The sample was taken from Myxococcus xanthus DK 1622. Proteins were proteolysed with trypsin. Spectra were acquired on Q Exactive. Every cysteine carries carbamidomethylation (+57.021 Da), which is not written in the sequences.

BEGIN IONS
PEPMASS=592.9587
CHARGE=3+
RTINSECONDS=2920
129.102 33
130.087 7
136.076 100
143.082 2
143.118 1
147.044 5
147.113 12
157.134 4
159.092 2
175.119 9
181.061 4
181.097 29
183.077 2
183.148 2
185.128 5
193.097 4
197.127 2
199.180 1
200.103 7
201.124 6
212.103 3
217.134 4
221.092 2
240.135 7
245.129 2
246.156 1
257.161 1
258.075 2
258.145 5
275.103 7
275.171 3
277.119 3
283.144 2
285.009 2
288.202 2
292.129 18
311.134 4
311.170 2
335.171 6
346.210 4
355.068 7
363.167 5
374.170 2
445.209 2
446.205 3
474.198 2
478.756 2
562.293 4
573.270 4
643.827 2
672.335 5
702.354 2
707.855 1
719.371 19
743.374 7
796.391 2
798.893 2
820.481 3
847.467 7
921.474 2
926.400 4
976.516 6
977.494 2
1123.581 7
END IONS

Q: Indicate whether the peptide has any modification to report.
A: None.

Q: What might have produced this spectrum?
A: YQAAGYFEKPFEAQK
How sure: 0.99

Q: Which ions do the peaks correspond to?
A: 129.102: y1-18 | 130.087: y1-17 | 136.076: immonium Y | 143.082: int AA | 147.113: y1 | 193.097: int GY-28 | 200.103: int QA | 217.134: int PF-28 | 221.092: int GY | 245.129: int PF | 257.161: y2-18 | 258.145: y2-17 | 275.103: b2-17 | 275.171: y2 | 277.119: int FE | 292.129: b2 | 335.171: a3 | 346.210: y3 | 363.167: b3 | 374.170: int PFE | 445.209: int PFEA | 474.198: b5-17 | 562.293: y9^2 | 573.270: int PFEAQ | 643.827: y10^2 | 672.335: y11^2 | 702.354: y6-17 | 707.855: y12^2 | 719.371: y6 | 743.374: y13^2 | 798.893: y14-17^2 | 847.467: y7 | 976.516: y8 | 1123.581: y9

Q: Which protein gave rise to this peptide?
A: Response regulator (MXAN_6627, Q1CXX8), residues 128 to 142.